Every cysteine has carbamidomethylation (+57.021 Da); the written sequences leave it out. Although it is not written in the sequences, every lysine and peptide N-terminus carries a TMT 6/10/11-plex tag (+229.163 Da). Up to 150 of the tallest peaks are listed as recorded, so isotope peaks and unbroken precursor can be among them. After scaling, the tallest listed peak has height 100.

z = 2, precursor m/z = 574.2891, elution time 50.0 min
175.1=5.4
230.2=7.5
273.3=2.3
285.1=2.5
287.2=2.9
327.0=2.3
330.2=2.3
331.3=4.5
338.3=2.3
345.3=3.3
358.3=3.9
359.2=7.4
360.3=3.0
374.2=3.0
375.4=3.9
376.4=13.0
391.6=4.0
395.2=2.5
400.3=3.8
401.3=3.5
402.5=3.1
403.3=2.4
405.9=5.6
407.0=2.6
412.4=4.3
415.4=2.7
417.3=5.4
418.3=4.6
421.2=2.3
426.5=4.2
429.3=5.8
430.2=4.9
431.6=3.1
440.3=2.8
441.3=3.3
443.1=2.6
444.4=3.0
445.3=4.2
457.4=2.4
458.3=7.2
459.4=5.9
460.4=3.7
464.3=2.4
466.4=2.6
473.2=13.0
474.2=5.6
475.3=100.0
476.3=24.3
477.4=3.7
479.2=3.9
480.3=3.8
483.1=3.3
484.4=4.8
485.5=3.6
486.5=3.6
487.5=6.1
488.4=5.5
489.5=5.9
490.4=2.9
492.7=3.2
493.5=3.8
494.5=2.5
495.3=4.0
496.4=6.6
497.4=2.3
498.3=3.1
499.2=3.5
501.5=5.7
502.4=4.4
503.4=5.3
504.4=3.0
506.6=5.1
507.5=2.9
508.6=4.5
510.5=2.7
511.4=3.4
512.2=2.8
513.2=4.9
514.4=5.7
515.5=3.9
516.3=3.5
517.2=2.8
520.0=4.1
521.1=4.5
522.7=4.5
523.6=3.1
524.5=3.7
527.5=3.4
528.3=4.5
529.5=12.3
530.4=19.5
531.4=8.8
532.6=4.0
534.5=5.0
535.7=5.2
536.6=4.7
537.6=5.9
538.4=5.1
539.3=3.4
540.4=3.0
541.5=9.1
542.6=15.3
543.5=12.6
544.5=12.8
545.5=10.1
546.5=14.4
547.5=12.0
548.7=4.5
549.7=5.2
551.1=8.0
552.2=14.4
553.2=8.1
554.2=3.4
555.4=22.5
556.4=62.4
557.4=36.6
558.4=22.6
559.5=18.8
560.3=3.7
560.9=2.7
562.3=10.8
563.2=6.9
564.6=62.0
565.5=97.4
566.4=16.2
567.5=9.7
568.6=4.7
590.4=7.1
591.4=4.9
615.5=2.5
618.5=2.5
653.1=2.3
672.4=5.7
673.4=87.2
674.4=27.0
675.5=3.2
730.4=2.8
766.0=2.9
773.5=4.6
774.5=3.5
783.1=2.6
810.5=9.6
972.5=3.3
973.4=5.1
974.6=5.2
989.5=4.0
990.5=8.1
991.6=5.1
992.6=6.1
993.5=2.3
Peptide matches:
* GAAEDHYR, probability 95%
Modified residues: only the fixed ones
Theoretical neutral mass: 1146.5621 Da
Error: +1.4 ppm
Matched intensity: 29%
Bond coverage: 6 of 7
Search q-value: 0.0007
Source protein: TPR repeat (Synpcc7942_1274, Q31NR5)
Organism: Synechococcus elongatus
Measured neutral mass: 1146.564 Da
Fragment matches: 475.3 y3, 565.5 parent-H2O^2, 673.4 b5, 674.4 b5 isotope, 476.3 y3 isotope, 810.5 b6, 429.3 b3, 175.1 y1, 973.4 b7, 358.3 b2, 287.2 b1, 330.2 a2, 338.3 y2

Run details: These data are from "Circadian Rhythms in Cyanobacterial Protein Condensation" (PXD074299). Sample organism: Synechococcus elongatus PCC 7942 = FACHB-805. Recorded for this sample: strain: PCC 7942; time: dawn; extract: soluble supernatant fraction. The protease used was trypsin. Instrument: Orbitrap Fusion Lumos; fragmentation: CID. Low-resolution MS/MS; allow 0.5 m/z on fragment masses.